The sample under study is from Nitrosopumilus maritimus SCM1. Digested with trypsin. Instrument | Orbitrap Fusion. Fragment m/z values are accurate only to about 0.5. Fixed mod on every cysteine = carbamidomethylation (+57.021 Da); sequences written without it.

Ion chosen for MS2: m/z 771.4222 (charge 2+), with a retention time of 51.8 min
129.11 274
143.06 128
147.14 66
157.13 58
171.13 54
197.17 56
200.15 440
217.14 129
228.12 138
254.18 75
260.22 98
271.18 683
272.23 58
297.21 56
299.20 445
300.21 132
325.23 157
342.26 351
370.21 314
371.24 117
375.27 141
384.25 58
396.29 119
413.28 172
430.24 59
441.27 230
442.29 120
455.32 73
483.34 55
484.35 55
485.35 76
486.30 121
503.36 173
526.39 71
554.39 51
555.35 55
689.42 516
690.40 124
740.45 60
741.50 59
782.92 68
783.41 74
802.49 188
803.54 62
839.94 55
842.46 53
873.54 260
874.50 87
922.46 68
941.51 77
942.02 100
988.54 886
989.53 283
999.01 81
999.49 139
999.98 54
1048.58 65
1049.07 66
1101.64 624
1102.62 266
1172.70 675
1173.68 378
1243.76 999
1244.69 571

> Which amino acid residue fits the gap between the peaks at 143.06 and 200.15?
The difference is 57.09, which corresponds to glycine (G), residue mass 57.02.

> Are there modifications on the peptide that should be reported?
Modifications to report: none.

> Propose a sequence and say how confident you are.
AAGVAAIDAIWQDLK (confidence 99%)

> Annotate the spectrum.
y1-H2O (129.11), b2 (143.06), y1 (147.14), b3 (200.15), y2 (260.22), a4 (271.18), b4 (299.20), a5 (342.26), b5 (370.21), y3 (375.27), a6 (413.28), b6 (441.27), y4-H2O (485.35), y4-NH3 (486.30), y4 (503.36), a7 (526.39), b7 (554.39), y5 (689.42), y5 M+1 (690.40), b9 (740.45), y6 (802.49), y6 M+1 (803.54), y7 (873.54), y7 M+1 (874.50), y8 (988.54), y8 M+1 (989.53), y9 (1101.64), y9 M+1 (1102.62), y10 (1172.70), y10 M+1 (1173.68), y11 (1243.76), y11 M+1 (1244.69)